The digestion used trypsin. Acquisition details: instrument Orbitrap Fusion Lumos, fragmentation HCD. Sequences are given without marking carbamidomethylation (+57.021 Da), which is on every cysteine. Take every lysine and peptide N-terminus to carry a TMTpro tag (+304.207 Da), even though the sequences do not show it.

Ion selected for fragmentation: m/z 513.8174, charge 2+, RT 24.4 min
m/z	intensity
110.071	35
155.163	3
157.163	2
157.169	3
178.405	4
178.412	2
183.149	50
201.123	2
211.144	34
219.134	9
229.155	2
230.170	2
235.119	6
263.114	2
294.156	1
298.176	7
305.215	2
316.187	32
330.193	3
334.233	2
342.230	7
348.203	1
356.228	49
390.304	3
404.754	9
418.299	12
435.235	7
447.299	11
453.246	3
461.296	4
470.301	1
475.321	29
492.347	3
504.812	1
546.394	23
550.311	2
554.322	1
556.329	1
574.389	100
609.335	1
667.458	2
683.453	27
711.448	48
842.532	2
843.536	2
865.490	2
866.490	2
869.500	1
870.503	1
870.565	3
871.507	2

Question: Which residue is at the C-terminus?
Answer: S, serine.

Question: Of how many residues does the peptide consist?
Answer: The peptide is 7 residues long.

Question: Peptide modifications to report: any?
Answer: No modification to report.

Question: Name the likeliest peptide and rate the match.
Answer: LGVHPLS (confident)

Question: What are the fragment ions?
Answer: immonium H (110.071), int PL-CO (183.149), y2-H2O+ (201.123), int PL (211.144), y2+ (219.134), int HP (235.119), int GVH (294.156), y3-H2O+ (298.176), tag ion (305.215), y3+ (316.187), int HPL (348.203), b4++ (356.228), a1+ (390.304), b5++ (404.754), b1+ (418.299), y4-H2O+ (435.235), y4+ (453.246), b6++ (461.296), b2+ (475.321), parent-H2O++ (504.812), a3+ (546.394), b3+ (574.389), y6+ (609.335), a4+ (683.453), b4+ (711.448)